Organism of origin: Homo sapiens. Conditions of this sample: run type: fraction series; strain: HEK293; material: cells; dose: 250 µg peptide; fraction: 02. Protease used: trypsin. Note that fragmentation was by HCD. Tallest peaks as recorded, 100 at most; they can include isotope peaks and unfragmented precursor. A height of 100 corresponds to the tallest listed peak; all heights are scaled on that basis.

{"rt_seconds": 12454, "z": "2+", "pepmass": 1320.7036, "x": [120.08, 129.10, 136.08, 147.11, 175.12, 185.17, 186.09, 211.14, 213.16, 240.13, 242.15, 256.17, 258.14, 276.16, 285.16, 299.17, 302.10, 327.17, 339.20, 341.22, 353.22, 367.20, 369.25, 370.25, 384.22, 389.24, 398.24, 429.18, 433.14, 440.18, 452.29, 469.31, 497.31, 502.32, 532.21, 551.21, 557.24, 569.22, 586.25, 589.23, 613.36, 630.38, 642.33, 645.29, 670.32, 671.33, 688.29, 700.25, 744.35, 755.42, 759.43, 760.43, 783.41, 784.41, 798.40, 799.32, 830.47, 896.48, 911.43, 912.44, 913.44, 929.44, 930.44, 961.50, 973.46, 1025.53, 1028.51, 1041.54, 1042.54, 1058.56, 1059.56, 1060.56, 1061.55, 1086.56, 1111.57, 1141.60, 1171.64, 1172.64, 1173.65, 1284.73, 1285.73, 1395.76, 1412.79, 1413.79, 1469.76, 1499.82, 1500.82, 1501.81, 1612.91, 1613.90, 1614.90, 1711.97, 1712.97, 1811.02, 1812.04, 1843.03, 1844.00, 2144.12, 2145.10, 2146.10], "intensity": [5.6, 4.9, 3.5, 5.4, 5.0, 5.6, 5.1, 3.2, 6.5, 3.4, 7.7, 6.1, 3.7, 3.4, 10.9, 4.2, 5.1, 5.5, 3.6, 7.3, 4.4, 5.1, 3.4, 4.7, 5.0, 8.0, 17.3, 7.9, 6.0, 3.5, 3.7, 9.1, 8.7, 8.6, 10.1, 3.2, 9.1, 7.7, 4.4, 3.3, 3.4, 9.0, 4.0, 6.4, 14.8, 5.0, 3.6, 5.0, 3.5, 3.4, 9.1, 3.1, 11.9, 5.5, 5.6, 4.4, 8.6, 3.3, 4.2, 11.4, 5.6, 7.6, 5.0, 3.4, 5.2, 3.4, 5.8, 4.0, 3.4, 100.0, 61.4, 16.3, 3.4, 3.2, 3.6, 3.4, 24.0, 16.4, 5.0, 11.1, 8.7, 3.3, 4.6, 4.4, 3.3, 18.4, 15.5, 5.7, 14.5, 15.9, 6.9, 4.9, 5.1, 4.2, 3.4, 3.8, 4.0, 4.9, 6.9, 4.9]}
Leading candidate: VLQGVN[Deamidated]GEMVLSQLLPMAEQLLEK 0.99
Modified residues: deamidation on N6; Mass error: +0.5 ppm; Cleavages seen: 19 of 23; Residues the ladder does not order: V1-L2, N6-E8, M17-A18
Ion assignments: 147.11 (y1) | 276.16 (y2) | 389.24 (y3) | 502.32 (y4) | 630.38 (y5) | 759.43 (y6) | 961.50 (y8) | 1058.56 (y9) | 1171.64 (y10) | 1284.73 (y11) | 1412.79 (y12) | 1499.82 (y13) | 1612.91 (y14) | 1711.97 (y15) | 1843.03 (y16) | 2144.12 (y19) | 213.16 (b2) | 341.22 (b3) | 398.24 (b4) | 497.31 (b5) | 798.40 (b8) | 929.44 (b9) | 1028.51 (b10) | 1141.60 (b11) | 1469.76 (b14) | 129.10 (y1-H2O) | 258.14 (y2-H2O) | 613.36 (y5-NH3) | 1395.76 (y12-NH3) | 911.43 (b9-H2O) | 185.17 (a2) | 370.25 (a4) | 469.31 (a5) | 186.09 (internal QG) | 211.14 (internal LP) | 242.15 (internal LQ) | 285.16 (internal QGV) | 299.17 (internal LQG) | 302.10 (internal N[Deamidated]GE) | 429.18 (internal PMAE) | 433.14 (internal N[Deamidated]GEM) | 452.29 (internal QLLP) | 557.24 (internal PMAEQ) | 670.32 (internal PMAEQL) | 671.33 (internal PMAEQL 13C) | 760.43 (y6 13C) | 930.44 (b9 13C) | 1059.56 (y9 13C) | 1060.56 (y9 13C2) | 1172.64 (y10 13C) | 1173.65 (y10 13C2) | 1285.73 (y11 13C) | 1413.79 (y12 13C) | 1500.82 (y13 13C) | 1501.81 (y13 13C2) | 1613.90 (y14 13C) | 1614.90 (y14 13C2) | 1712.97 (y15 13C)